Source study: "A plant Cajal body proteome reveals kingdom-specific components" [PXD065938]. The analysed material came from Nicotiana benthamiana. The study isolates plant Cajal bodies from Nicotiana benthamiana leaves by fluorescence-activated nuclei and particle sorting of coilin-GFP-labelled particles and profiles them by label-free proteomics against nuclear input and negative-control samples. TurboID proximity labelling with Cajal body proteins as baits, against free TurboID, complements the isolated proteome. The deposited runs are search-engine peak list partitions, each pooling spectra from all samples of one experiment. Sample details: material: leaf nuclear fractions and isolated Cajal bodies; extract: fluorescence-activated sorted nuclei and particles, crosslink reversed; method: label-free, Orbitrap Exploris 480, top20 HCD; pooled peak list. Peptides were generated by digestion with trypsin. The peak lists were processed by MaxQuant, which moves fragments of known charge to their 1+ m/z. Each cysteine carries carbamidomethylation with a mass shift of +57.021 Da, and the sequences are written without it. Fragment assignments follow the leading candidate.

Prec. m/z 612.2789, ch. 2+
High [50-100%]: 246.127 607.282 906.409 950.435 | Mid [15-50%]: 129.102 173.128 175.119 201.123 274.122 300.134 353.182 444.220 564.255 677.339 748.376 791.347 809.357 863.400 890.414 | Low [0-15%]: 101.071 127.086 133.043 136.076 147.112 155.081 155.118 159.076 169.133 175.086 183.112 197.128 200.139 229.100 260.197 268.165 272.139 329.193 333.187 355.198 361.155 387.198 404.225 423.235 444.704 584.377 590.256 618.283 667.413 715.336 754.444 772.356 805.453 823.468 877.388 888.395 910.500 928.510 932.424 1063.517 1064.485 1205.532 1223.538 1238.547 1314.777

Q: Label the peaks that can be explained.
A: y1 +R = 175.119; y3 +SA = 333.187; y4 +A = 404.225; y5 +C = 564.255; y6 +I = 677.339; y7 +A = 748.376; y8 +D = 863.400; y9 +S = 950.435; y10 +L = 1063.517; b2 +CL = 274.122; b3 +S = 361.155; y4-NH3 = 387.198; y9-H2O = 932.424; a1 = 133.043; a2 = 246.127

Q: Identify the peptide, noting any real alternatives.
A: CLSDAICASAR
How sure: firm